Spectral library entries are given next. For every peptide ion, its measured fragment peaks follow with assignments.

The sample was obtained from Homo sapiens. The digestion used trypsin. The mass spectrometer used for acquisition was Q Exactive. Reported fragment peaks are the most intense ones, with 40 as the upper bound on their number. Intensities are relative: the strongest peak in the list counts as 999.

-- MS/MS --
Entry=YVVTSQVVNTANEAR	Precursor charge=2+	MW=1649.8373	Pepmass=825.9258
mz INTENSITY ion
136.0760 14 Imm-Y
210.0257 11
235.1445 73 a2
246.1565 14 y2
263.1395 85 b2
299.9965 20
335.9976 24
362.2093 22 b3
384.0021 26
385.9953 23
402.0136 44
404.0085 31
416.2140 18 internal VTSQ
428.9760 11
433.2068 10
446.9890 15
463.2552 19 b4
560.2771 35 y5
661.3240 89 y6
758.3344 81
775.3705 298 y7
874.4393 679 y8
973.5070 468 y9
1101.5651 347 y10
1188.5995 645 y11
1289.6476 999 y12
1388.7181 387 y13
Estimated confidence: 99%

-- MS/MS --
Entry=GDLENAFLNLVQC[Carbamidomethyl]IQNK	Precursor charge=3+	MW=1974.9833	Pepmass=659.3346
mz INTENSITY ion
157.0973 48
228.1347 40 internal LN
261.1567 74 y2
270.1816 177
286.1393 37 b3
333.1559 35 internal NAF
369.2503 158
372.1878 108 y3-NH3
375.2028 39 internal FLN
386.6914 51
389.2150 59 y3
402.1799 40 internal QC[Carbamidomethyl]I
502.2999 102 y4
512.2020 56 b5-NH3
530.2475 34
583.2351 86 b6-NH3
600.2657 73 b6
626.2723 35
645.3157 105
662.3280 350 y5
671.3179 68
688.3442 377
730.3051 81 b7-NH3
747.3353 61 b7
755.3544 83
773.3635 577 y6-NH3
790.3877 852 y6
843.3914 68 b8-NH3
851.4063 696
889.4553 556 y7
939.4215 91
943.5070 169
950.4756 999
957.4289 150 b9-NH3
974.4586 129 b9
1002.5444 140 y8
1014.5449 277
1049.5436 432
1087.5460 158 b10
1116.5824 207 y9
Estimated confidence: 99%